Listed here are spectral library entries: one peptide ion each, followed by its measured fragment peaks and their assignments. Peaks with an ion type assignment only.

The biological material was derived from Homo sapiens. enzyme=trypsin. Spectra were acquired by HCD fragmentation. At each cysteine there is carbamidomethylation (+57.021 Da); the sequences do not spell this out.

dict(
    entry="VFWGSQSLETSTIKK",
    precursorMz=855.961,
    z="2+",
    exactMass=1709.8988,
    data=[(101.071, 9, "imm Q"), (120.081, 39, "imm F"), (129.103, 34, "y1-18"), (130.087, 10, "y1-17"), (147.113, 28, "y1"), (159.092, 100, "imm W"), (219.150, 54, "a2"), (244.108, 8, "WG internal"), (247.144, 35, "b2"), (275.208, 24, "y2"), (331.141, 9, "WGS internal"), (334.156, 12, "FW internal"), (489.340, 8, "y4"), (490.246, 18, "b4"), (576.373, 10, "y5"), (611.337, 9, "y11^2"), (639.849, 16, "y12^2"), (677.420, 20, "y6"), (723.884, 10, "y13-18^2"), (724.380, 32, "y13-17^2"), (732.888, 89, "y13^2"), (846.950, 8, "prec-18^2"), (919.547, 15, "y8"), (1006.579, 43, "y9"), (1221.670, 27, "y11"), (1278.692, 71, "y12"), (1464.773, 27, "y13")]
)
Certainty: very high, 99%